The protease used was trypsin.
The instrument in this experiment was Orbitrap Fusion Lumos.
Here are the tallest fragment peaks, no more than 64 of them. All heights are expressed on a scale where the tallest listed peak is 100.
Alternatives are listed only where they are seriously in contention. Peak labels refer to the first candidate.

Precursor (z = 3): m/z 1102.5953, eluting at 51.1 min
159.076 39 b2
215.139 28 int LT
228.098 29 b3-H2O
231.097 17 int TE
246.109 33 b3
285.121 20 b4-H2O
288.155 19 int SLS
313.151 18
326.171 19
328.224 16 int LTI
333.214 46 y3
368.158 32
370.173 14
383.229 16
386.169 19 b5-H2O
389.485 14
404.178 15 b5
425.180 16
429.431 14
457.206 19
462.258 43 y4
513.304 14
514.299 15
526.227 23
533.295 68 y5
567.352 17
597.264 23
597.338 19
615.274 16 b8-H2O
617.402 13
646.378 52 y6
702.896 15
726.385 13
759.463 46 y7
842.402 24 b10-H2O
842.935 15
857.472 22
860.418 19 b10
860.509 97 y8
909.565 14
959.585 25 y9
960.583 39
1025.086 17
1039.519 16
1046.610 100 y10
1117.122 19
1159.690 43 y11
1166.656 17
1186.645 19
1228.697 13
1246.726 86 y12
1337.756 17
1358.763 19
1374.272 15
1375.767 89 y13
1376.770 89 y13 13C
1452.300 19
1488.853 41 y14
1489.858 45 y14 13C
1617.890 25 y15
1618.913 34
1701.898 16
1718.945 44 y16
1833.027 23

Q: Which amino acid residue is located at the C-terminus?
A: That is lysine (K).

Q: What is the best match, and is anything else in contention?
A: SASGTGTANLTIANSKLTEIESLSVTLLAESVK
P(correct): 99%

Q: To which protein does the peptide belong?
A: Lipid/polyisoprenoid-binding YceI-like domain-containing protein (Fjoh_1780, A5FJ04), residues 54 to 86.

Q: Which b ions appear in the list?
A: b2, b3, b5 and b10.

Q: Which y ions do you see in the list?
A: y3, y4, y5, y6, y7, y8, y9, y10, y11, y12, y13, y14, y15 and y16.

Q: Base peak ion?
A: Ion: y10. m/z: 1046.610. Corresponds to the last 10 residues (SVTLLAESVK), charge 1+.